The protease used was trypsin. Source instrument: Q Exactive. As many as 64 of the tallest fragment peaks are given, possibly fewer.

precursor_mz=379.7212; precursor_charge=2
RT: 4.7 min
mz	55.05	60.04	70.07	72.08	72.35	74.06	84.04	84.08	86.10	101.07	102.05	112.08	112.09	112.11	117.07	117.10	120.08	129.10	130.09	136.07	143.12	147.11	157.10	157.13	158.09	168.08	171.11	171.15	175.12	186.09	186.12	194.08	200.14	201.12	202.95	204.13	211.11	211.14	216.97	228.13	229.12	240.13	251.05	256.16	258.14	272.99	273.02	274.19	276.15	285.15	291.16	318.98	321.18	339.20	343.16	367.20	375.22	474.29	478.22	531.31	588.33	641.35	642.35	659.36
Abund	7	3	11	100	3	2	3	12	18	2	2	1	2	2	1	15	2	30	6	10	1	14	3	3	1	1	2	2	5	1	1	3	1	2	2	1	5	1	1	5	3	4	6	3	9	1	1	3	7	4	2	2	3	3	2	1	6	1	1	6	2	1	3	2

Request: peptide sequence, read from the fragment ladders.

Precursor m/z 379.7212, charge 2+, neutral mass 757.428 Da.

The y ions, taken from the C-terminus, build up from water plus a proton (19.018):
y1 147.11: +128.09 = K
y2 276.15: +129.04 = E
y3 375.22: +99.07 = V
y4 474.29: +99.07 = V
y5 531.31: +57.02 = G
y6 659.36: +128.05 = Q
Mass difference, last y ion to MH+: 99.08 = V

b-ion ladder, read starting at the N-terminus, from a single proton (1.007):
b2 228.13: +227.12 = a gap that fits A + R, or L/I + N, or Q + V (order open)
b3 285.15: +57.02 = G

The spectrum is assigned to VQGVVEK, calculated mass 757.433 Da.

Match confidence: confident
Ions assigned: immonium V = 72.08; immonium E-H2O = 84.04; immonium K-NH3 = 84.08; immonium Q = 101.07; immonium E = 102.05; y1-H2O = 129.10; y1-NH3 = 130.09; y1 = 147.11; internal GV = 157.10; internal QG-CO = 158.09; internal QG = 186.09; a2 = 200.14; internal VE-CO = 201.12; b2-NH3 = 211.11; b2 = 228.13; internal VE = 229.12; internal GVV = 256.16; y2-H2O = 258.14; y2 = 276.15; b3 = 285.15; y6-H2O++ = 321.18; b4-NH3 = 367.20; y3 = 375.22; y4 = 474.29; y5 = 531.31; y6-H2O = 641.35; y6-NH3 = 642.35; y6 = 659.36